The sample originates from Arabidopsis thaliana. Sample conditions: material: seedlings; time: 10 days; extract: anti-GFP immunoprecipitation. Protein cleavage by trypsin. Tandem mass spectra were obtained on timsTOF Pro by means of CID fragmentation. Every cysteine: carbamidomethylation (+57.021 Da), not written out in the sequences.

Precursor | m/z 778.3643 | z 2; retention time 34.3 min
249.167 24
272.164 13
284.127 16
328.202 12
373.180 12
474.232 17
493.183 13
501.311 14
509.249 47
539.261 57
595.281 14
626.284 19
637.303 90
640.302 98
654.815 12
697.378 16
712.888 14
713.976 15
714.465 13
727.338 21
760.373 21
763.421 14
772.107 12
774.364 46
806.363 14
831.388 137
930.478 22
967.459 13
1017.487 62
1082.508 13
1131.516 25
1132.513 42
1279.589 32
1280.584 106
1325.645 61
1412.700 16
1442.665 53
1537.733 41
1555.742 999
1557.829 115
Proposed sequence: LYFDSVGHYSRPD
Chance of being right: 0.99
Competing matches: none in contention
PTMs: none
Chemical formula: C71H98N18O22
Calculated mass: 1554.7103 Da
Matched intensity: 76%
Precursor neutral mass: 1554.714 Da
Identified fragments:
a2	249.167
y4	474.232
y9²⁺	509.249
b4	539.261
b5	626.284
y5	637.303
y11²⁺	640.302
b11-NH3²⁺	654.815
y6	774.364
y7	831.388
y9	1017.487
b9	1082.508
y10	1132.513
y11	1279.589
b11	1325.645
y12	1442.665
p	1555.742